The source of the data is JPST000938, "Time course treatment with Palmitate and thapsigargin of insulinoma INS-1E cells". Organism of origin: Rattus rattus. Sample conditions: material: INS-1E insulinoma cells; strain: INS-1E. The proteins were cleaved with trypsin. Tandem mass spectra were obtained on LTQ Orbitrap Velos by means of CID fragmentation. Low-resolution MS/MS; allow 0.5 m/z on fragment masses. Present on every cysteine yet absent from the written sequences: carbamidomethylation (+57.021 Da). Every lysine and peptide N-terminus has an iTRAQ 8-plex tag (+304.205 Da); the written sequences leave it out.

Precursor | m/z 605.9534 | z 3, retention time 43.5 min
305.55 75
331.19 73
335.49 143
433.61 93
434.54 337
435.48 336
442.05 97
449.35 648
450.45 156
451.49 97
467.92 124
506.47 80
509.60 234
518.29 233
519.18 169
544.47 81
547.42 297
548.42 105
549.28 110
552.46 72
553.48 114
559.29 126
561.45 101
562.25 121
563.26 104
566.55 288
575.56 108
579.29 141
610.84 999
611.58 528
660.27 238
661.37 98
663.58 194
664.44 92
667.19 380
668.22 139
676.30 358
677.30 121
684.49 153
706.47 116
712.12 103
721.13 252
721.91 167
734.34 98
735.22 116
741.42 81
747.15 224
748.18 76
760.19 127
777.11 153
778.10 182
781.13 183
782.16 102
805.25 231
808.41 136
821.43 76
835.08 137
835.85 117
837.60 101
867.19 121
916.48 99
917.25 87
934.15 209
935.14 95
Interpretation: ELEEETNAFNCR, high
Modifications: only the fixed ones
Elemental formula: C68[13C]7H118N21[15N]O28S
Theoretical neutral mass: 1814.8412 Da
Precursor mass error: -1.5 ppm
Explained intensity: 35%
Cleavages seen: 8 of 11
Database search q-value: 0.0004
Assigned peaks:
305.55 75 unassigned
331.19 73 unassigned
335.49 143 unassigned
433.61 93 unassigned
434.54 337 unassigned
435.48 336 unassigned
442.05 97 unassigned
449.35 648 y3
450.45 156 y3 isotope
451.49 97 unassigned
467.92 124 unassigned
506.47 80 y8^2+
509.60 234 unassigned
518.29 233 b6^2+
519.18 169 unassigned
544.47 81 unassigned
547.42 297 unassigned
548.42 105 unassigned
549.28 110 unassigned
552.46 72 unassigned
553.48 114 unassigned
559.29 126 unassigned
561.45 101 unassigned
562.25 121 unassigned
563.26 104 unassigned
566.55 288 unassigned
575.56 108 unassigned
579.29 141 unassigned
610.84 999 b8^2+
611.58 528 unassigned
660.27 238 unassigned
661.37 98 unassigned
663.58 194 unassigned
664.44 92 unassigned
667.19 380 y5
668.22 139 y5 isotope
676.30 358 b3
677.30 121 b3 isotope
684.49 153 b9^2+
706.47 116 unassigned
712.12 103 unassigned
721.13 252 unassigned
721.91 167 unassigned
734.34 98 unassigned
735.22 116 unassigned
741.42 81 b10^2+
747.15 224 unassigned
748.18 76 unassigned
760.19 127 unassigned
777.11 153 unassigned
778.10 182 unassigned
781.13 183 y6
782.16 102 y6 isotope
805.25 231 b4
808.41 136 unassigned
821.43 76 b11^2+
835.08 137 unassigned
835.85 117 unassigned
837.60 101 unassigned
867.19 121 unassigned
916.48 99 unassigned
917.25 87 unassigned
934.15 209 unassigned
935.14 95 unassigned